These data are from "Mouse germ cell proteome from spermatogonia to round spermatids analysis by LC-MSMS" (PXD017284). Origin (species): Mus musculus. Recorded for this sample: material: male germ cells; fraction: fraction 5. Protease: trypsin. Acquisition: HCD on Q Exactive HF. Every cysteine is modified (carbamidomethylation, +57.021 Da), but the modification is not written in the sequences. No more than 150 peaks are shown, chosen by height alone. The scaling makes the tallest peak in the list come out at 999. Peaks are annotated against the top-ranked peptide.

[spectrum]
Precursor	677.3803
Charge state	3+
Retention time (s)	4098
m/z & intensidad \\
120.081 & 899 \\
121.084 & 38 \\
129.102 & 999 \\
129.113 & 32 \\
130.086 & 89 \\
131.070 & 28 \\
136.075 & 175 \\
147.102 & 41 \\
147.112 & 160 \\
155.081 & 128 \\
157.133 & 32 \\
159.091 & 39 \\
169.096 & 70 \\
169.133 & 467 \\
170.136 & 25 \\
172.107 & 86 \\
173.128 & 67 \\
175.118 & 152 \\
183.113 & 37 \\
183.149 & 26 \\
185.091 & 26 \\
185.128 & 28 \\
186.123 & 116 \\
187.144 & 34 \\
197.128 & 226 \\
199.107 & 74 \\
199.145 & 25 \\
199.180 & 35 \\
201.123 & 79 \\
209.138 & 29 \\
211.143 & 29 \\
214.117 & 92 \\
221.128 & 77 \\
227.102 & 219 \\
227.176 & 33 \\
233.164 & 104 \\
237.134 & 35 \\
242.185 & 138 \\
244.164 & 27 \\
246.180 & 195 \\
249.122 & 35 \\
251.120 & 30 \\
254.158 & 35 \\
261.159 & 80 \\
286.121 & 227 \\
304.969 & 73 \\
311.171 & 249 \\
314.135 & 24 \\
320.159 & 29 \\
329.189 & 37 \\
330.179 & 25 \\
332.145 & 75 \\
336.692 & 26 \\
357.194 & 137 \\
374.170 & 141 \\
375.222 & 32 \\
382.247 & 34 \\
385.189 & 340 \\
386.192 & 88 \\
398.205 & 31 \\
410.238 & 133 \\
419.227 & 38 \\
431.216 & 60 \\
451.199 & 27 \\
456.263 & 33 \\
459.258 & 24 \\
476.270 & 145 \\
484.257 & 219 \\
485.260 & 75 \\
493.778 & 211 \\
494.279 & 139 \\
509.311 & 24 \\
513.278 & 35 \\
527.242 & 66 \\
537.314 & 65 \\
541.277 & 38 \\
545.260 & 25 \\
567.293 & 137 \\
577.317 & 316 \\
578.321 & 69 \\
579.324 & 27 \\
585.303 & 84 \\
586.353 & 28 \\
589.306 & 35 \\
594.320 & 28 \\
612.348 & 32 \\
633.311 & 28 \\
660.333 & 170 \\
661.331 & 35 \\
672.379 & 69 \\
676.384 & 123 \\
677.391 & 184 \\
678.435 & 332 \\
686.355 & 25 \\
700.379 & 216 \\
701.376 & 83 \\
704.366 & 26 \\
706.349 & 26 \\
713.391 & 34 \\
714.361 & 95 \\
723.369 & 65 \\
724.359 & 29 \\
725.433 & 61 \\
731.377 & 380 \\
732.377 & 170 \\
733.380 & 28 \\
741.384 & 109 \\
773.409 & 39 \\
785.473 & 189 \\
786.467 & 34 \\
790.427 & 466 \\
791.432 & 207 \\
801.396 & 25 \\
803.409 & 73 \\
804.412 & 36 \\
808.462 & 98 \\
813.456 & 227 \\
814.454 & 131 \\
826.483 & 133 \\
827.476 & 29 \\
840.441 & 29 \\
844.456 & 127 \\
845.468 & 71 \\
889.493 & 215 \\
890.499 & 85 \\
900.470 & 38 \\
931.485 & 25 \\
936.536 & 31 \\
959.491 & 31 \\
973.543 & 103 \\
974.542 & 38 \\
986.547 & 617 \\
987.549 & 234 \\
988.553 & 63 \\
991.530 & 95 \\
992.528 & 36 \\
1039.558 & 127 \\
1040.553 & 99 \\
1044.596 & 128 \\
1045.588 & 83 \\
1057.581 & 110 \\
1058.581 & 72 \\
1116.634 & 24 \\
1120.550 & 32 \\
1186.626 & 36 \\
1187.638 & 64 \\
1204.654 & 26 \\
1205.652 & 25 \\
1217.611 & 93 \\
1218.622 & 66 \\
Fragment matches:
* 147.112 = y1 +K
* 246.180 = y2 +V
* 375.222 = y3 +E
* 476.270 = y4 +T
* 577.317 = y5 +T
* 790.427 = y7 +NV
* 889.493 = y8 +V
* 986.547 = y9 +P
* 493.778 = y9 2+
* 1057.581 = y10 +A
* 1204.654 = y11 +F
* 242.185 = b2 +LK
* 725.433 = b7
* 826.483 = b8 +T
* 973.543 = b9 +F
* 1044.596 = b10 +A
* 129.102 = y1-H2O
* 130.086 = y1-NH3
* 330.179 = y6-NH3 2+
* 594.320 = y11-NH3 2+
* 612.348 = b12-NH3 2+
* 286.121 = int. PGM
* 311.171 = int. PVN
* 314.135 = int. TTE-H2O
* 320.159 = int. TFA
* 332.145 = int. TTE
* 385.189 = int. PGMV
* 410.238 = int. PVNV
* 419.227 = int. VTFA
* 484.257 = int. PGMVV
* 585.303 = int. PGMVVT
* 120.081 = imm(F)
* 121.084 = imm(F) 13C
* 386.192 = int. PGMV 13C
* 485.260 = int. PGMVV 13C
* 494.279 = y9 2+ 13C
* 578.321 = y5 13C
* 579.324 = y5 13C2
* 791.432 = y7 13C
* 890.499 = y8 13C
* 974.542 = b9 13C
* 987.549 = y9 13C
* 988.553 = y9 13C2
* 1058.581 = y10 13C
* 1205.652 = y11 13C
Suggested sequence: LKPGMVVTFAPVNVTTEVK - 99%
Formula: C93H156N22O26S
Theoretical neutral mass: 2029.1282 Da
Explained intensity: 49%
Backbone bonds with an ion: 12 of 18
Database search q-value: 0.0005
Observed mass: 2029.119 Da
Order taken from the database: L1-K2, P3-V7, N13-V14